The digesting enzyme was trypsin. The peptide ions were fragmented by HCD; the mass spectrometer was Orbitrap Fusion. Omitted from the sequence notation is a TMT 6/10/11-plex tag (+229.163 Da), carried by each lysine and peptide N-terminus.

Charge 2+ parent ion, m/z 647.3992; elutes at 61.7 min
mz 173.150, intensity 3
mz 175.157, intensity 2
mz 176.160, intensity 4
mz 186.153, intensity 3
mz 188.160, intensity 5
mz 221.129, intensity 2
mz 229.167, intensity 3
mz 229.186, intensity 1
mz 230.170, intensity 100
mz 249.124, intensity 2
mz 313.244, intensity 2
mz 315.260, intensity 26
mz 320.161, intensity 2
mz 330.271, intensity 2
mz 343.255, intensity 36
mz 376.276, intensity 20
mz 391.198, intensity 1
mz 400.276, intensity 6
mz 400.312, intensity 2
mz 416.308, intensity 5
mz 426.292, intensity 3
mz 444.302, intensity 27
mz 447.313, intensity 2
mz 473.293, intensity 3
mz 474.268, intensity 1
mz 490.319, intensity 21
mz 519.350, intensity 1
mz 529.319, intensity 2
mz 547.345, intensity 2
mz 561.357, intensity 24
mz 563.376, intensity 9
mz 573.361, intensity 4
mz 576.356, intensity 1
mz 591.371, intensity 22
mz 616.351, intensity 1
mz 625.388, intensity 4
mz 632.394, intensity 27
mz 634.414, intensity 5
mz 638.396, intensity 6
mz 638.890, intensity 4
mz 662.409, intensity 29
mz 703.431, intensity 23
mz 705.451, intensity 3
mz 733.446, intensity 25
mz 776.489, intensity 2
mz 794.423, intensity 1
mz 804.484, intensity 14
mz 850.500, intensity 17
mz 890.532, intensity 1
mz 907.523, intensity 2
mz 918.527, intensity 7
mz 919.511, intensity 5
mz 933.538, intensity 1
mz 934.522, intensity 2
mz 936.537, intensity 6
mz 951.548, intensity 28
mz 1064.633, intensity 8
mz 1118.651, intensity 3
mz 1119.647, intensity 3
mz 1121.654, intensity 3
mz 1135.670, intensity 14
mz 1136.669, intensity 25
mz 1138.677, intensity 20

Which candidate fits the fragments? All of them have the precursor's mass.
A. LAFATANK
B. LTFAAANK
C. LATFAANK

Select B (LTFAAANK). Matched fragment ions of the b and y series: 10 for A, 14 for B and 10 for C.

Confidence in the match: high, 99%
Peak identities: 376.28 [y1] | 490.32 [y2] | 561.36 [y3] | 632.39 [y4] | 703.43 [y5] | 850.50 [y6] | 951.55 [y7] | 343.26 [b1] | 444.30 [b2] | 591.37 [b3] | 662.41 [b4] | 733.45 [b5] | 804.48 [b6] | 918.53 [b7] | 473.29 [y2-NH3] | 933.54 [y7-H2O] | 934.52 [y7-NH3] | 426.29 [b2-H2O] | 573.36 [b3-H2O] | 315.26 [a1] | 416.31 [a2] | 563.38 [a3] | 634.41 [a4] | 705.45 [a5] | 776.49 [a6] | 890.53 [a7] | 638.40 [precursor-H2O^2] | 638.89 [precursor-NH3^2] | 221.13 [TF-CO internal] | 249.12 [TF internal] | 320.16 [TFA internal] | 391.20 [TFAA internal] | 230.17 [intact tag]